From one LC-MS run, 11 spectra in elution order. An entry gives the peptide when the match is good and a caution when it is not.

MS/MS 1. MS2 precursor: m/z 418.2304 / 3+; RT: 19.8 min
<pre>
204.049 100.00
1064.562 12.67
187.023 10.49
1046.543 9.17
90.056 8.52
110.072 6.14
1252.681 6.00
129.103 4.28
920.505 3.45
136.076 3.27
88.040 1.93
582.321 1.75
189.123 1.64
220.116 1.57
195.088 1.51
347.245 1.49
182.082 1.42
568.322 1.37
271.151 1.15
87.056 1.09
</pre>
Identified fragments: 87.056 = a1 | 90.056 = y1 | 110.072 = imm H | 189.123 = y2 | 271.151 = b2 | 582.321 = b11^2 | 920.505 = b8 | 1046.543 = b10-H2O | 1064.562 = b10 | 1252.681 = prec
First choice: NRVGKVEHGSVA (0.90)
Chemical formula: C52H89N19O17
Error: +0.8 ppm
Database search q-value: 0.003
Organism: Homo sapiens

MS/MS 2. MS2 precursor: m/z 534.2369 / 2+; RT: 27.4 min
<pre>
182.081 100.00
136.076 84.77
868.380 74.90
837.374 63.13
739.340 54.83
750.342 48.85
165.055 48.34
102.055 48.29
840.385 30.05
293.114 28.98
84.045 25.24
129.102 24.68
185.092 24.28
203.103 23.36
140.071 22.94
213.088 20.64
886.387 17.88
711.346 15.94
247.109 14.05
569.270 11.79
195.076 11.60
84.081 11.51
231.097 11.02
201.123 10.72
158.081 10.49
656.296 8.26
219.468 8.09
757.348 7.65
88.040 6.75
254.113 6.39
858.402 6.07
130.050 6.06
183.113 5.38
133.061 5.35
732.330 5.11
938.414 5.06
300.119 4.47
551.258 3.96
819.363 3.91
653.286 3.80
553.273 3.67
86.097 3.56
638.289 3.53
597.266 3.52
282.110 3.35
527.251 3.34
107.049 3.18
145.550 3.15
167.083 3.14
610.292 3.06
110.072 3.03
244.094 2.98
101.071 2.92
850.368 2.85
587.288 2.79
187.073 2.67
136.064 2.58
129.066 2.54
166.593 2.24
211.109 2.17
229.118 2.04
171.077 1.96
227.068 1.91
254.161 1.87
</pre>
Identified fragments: 84.045 = imm E-H2O | 102.055 = a1 | 136.076 = imm Y | 167.083 = internal-SP-H2O | 182.081 = y1 | 185.092 = internal-SP | 187.073 = internal-GE | 203.103 = a2 | 213.088 = b2-H2O | 231.097 = b2 | 254.161 = internal-PR | 293.114 = y2-H2O | 300.119 = b3-H2O | 553.273 = b5-H2O | 569.270 = internal-PRGEE | 610.292 = b6-H2O | 653.286 = y5 | 732.330 = y6-H2O | 739.340 = b7-H2O | 750.342 = y6 | 757.348 = b7 | 819.363 = y7-H2O | 837.374 = y7 | 868.380 = b8-H2O | 886.387 = b8 | 938.414 = y8
First choice: ETSPRGEEY (0.99)
Chemical formula: C44H66N12O19
Error: +2.4 ppm
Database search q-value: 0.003
Organism: Homo sapiens

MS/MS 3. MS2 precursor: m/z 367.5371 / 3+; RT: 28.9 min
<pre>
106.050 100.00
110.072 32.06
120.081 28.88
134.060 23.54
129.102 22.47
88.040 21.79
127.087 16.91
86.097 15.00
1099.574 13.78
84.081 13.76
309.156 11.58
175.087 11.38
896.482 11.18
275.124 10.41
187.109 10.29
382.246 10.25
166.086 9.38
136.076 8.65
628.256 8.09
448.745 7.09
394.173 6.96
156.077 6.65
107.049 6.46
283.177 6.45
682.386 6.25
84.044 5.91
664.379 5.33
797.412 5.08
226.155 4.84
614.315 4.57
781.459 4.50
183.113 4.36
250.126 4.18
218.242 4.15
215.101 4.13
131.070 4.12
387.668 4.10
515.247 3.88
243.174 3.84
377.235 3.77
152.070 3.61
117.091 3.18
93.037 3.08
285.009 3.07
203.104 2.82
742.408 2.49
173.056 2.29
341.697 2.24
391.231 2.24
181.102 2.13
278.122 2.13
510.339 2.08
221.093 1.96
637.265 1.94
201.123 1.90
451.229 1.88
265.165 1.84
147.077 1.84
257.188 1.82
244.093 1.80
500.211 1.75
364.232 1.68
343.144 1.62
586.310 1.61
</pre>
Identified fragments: 84.081 = imm K-NH3 | 88.040 = y1-H2O | 106.050 = y1 | 127.087 = a2 | 183.113 = b4-NH3^2 | 187.109 = y2-H2O | 265.165 = b3-H2O | 283.177 = b3 | 341.697 = b7^2 | 364.232 = b4-H2O | 382.246 = b4 | 391.231 = b8^2 | 448.745 = b9^2 | 510.339 = b5 | 664.379 = b7-H2O | 682.386 = b7 | 781.459 = b8 | 896.482 = b9
First choice: GPKVKGDVDVS (0.95)
Chemical formula: C47H81N13O17
Error: +1.9 ppm
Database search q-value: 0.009
Organism: Homo sapiens

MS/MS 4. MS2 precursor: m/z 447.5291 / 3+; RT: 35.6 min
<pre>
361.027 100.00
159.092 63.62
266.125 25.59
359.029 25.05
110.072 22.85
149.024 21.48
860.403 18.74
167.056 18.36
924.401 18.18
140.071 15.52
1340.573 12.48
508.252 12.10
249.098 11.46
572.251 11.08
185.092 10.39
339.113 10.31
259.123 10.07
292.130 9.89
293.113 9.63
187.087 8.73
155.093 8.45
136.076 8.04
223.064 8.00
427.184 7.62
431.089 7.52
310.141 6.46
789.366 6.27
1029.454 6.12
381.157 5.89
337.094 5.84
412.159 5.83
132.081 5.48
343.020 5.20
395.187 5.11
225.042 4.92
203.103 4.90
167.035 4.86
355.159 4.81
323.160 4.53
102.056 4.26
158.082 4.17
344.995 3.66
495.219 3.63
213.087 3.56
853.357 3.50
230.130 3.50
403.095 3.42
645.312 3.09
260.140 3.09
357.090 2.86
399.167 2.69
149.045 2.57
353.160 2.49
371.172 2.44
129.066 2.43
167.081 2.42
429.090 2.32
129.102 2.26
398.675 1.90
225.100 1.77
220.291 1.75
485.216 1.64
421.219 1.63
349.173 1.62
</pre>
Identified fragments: 102.056 = a1 | 110.072 = imm H | 136.076 = imm Y | 159.092 = imm W | 203.103 = a2 | 213.087 = b2-H2O | 323.160 = y5-CH4SO^2 | 353.160 = internal-AGSH | 355.159 = y5^2 | 395.187 = y7-CH4SO^2 | 398.675 = y6^2 | 399.167 = b3-H2O | 421.219 = y3-CH4SO | 427.184 = y7^2 | 485.216 = y3 | 508.252 = y4-CH4SO | 572.251 = y4 | 645.312 = y5-CH4SO | 789.366 = y7-CH4SO | 853.357 = y7 | 860.403 = y8-CH4SO | 924.401 = y8 | 1340.573 = prec
First choice: ETWAGSHSM(ox)RY (0.99)
Chemical formula: C57H81N17O19S
Error: +2.9 ppm
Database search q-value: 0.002

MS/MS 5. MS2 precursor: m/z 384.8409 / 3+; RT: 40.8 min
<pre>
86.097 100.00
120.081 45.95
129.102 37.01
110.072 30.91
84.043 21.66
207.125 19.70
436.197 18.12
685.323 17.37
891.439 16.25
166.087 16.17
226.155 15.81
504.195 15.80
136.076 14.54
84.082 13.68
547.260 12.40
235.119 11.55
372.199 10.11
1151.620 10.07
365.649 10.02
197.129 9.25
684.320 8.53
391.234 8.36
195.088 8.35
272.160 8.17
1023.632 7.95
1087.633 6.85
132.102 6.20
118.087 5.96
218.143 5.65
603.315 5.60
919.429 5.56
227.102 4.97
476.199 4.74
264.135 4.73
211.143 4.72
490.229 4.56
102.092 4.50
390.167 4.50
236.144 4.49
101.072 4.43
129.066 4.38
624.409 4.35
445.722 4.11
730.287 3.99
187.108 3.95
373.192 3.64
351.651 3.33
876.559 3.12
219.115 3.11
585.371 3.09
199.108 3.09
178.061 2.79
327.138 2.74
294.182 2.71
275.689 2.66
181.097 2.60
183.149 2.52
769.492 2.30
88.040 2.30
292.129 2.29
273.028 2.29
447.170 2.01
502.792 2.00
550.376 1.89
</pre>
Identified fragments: 84.043 = imm E-H2O | 86.097 = imm L/I | 88.040 = imm D | 101.072 = imm Q | 110.072 = imm H | 132.102 = y1 | 136.076 = imm Y | 195.088 = b2 | 365.649 = b7^2 | 390.167 = internal-PEY | 476.199 = a5 | 504.195 = b5 | 730.287 = b7
First choice: GHDGHPEYQI (0.60); alternatively something else (0.40)

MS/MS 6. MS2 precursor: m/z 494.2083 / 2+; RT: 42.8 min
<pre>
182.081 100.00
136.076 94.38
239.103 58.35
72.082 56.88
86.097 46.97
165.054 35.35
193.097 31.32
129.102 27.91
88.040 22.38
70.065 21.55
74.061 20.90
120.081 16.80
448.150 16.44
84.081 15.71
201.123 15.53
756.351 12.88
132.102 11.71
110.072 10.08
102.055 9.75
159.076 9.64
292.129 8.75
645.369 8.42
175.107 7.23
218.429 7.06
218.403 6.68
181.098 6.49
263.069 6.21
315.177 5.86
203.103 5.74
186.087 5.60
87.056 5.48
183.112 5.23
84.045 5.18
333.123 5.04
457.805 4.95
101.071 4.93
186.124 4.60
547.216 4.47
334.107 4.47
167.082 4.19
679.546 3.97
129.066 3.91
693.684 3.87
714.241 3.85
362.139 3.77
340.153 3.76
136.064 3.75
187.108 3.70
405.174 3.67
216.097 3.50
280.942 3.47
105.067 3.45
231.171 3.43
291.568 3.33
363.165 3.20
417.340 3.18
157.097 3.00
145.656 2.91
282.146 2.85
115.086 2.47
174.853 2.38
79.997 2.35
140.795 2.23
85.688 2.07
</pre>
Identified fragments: 72.082 = imm V | 74.061 = imm T | 87.056 = a1 | 88.040 = imm D | 136.076 = imm Y | 159.076 = internal-TG | 175.107 = internal-TT-CO | 182.081 = y1 | 183.112 = internal-VT-H2O | 186.087 = b2 | 201.123 = internal-VT | 203.103 = internal-TT | 239.103 = y2 | 263.069 = internal-M(ox)D | 333.123 = b3 | 334.107 = internal-AM(ox)D | 340.153 = y3 | 362.139 = internal-M(ox)DV | 448.150 = b4 | 547.216 = b5
First choice: NAM(ox)DVTTGY (0.99)
Chemical formula: C40H62N10O17S
Error: +0.5 ppm
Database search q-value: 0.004
Organism: Homo sapiens

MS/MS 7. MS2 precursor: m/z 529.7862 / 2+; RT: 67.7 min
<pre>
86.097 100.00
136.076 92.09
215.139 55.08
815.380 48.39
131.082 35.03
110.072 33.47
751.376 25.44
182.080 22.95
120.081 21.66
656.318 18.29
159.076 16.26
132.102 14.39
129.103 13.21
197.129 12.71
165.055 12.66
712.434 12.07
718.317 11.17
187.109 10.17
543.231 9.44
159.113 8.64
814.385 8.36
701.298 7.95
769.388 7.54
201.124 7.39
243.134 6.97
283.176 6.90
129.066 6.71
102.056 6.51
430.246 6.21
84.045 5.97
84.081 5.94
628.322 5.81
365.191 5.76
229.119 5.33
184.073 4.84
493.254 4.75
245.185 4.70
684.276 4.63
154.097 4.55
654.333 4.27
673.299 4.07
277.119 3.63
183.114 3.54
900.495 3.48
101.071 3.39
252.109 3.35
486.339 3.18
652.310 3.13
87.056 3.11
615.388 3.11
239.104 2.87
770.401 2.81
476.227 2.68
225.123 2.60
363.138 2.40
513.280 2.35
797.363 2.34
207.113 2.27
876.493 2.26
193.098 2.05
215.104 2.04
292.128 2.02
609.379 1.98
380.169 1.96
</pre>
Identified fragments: 84.045 = imm Q-NH3 | 86.097 = imm L/I | 87.056 = imm N | 101.071 = imm Q | 110.072 = imm H | 131.082 = a2 | 132.102 = y1 | 136.076 = imm Y | 159.076 = b2 | 245.185 = y2 | 252.109 = internal-NH | 292.128 = internal-YQ | 365.191 = internal-NHL | 380.169 = internal-QNH | 493.254 = internal-QNHL | 543.231 = internal-YQNH | 684.276 = b6-NH3 | 701.298 = b6 | 797.363 = b7-NH3 | 814.385 = b7 | 900.495 = y7
First choice: SAYQNHLIL (0.70); alternatively something else (0.30)

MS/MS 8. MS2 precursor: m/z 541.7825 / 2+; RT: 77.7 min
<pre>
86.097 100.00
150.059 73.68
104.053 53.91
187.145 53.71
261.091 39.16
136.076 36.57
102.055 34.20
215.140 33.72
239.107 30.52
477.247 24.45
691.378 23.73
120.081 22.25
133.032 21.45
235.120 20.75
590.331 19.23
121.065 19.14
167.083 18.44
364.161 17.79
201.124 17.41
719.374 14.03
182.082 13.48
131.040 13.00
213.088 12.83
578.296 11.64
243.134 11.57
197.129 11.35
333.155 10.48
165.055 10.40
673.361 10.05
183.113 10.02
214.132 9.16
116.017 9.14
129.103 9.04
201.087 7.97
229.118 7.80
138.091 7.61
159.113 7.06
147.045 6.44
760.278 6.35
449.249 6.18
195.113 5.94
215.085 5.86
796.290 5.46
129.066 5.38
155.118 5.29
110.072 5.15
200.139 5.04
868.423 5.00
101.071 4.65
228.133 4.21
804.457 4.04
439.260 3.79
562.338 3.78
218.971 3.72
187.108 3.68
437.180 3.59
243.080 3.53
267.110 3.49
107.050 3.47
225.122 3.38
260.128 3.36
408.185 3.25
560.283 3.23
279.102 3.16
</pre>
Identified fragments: 86.097 = imm L/I | 102.055 = imm E | 104.053 = imm M | 110.072 = imm H | 150.059 = y1 | 187.145 = a2 | 197.129 = b2-H2O | 215.140 = b2 | 225.122 = internal-EI-H2O | 235.120 = internal-PH | 243.134 = internal-EI | 261.091 = y2-H2O | 267.110 = internal-HE | 279.102 = y2 | 364.161 = internal-PHE | 449.249 = b4 | 477.247 = internal-LPHE | 560.283 = b5-H2O | 578.296 = b5 | 590.331 = internal-PHEIL | 673.361 = b6-H2O | 691.378 = b6 | 719.374 = internal-PHEILE | 804.457 = b7 | 868.423 = y7
First choice: TLPHEILEM (0.99)
Chemical formula: C48H79N11O15S
Error: +2.5 ppm
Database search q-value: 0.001
Organism: Homo sapiens

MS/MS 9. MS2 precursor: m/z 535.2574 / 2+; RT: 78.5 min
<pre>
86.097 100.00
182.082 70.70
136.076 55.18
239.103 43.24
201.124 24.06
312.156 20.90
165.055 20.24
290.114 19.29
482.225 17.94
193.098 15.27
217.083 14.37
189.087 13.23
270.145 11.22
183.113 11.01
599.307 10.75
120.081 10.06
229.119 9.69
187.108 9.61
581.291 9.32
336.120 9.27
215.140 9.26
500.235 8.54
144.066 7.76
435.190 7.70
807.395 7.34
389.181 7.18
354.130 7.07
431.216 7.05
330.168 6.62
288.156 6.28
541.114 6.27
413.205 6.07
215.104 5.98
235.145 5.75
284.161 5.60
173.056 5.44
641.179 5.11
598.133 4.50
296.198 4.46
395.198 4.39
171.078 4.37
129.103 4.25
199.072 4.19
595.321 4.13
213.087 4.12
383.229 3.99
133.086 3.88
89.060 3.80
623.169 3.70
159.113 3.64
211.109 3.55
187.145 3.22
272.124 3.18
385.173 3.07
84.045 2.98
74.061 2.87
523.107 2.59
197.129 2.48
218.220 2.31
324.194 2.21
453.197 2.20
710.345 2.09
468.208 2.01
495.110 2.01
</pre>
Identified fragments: 74.061 = imm T | 86.097 = imm L/I | 136.076 = imm Y | 159.113 = internal-SV-CO | 173.056 = internal-DG | 182.082 = y1 | 187.108 = internal-SV | 187.145 = internal-TI-CO | 189.087 = a2 | 197.129 = internal-TI-H2O | 199.072 = b2-H2O | 215.104 = internal-VD | 215.140 = internal-TI | 217.083 = b2 | 239.103 = y2 | 270.145 = internal-TSV-H2O | 272.124 = internal-VDG | 288.156 = internal-TSV | 312.156 = b3-H2O | 330.168 = b3 | 336.120 = y3-H2O | 354.130 = y3 | 413.205 = b4-H2O | 431.216 = b4 | 435.190 = y4-H2O | 453.197 = y4 | 500.235 = b5-H2O | 599.307 = b6-H2O
First choice: DTITSVVDGY (0.99)
Chemical formula: C46H72N10O19
Error: +2.5 ppm
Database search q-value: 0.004
Organism: Homo sapiens

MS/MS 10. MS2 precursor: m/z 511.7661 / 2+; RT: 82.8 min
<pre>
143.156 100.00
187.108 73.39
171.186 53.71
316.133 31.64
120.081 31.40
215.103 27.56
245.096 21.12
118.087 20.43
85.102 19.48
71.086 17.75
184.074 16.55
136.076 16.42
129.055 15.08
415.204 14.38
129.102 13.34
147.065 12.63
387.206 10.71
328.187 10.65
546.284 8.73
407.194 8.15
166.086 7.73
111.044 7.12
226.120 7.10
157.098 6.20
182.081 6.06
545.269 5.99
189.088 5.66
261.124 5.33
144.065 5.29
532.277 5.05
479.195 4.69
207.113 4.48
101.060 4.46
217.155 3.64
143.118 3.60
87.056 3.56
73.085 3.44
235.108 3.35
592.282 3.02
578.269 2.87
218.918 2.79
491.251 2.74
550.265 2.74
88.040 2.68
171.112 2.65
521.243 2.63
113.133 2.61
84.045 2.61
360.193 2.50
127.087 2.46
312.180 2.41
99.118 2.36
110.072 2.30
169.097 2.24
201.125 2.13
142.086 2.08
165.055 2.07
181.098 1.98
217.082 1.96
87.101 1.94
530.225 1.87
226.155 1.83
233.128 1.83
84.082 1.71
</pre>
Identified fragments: 88.040 = a1 | 118.087 = y1 | 136.076 = imm Y | 187.108 = a2 | 215.103 = b2 | 217.155 = y2 | 316.133 = internal-PM(ox)A | 328.187 = b3 | 415.204 = internal-PM(ox)AV | 479.195 = internal-YPM(ox)A | 491.251 = b4 | 521.243 = internal-IYPM(ox) | 532.277 = y5
First choice: DVIYPM(ox)AVV (0.70); alternatively something else (0.30)

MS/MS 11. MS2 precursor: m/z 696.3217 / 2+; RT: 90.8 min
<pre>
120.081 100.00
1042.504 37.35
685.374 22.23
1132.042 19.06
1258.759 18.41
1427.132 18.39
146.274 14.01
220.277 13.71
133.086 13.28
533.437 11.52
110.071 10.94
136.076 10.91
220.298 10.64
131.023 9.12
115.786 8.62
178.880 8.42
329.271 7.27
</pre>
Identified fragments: no assignments
First choice: not identified

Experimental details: Biological source: Homo sapiens. Experimental condition: extract: MHC class I immunoprecipitated peptides. Undigested sample; no protease applied. Spectrometer: orbitrap.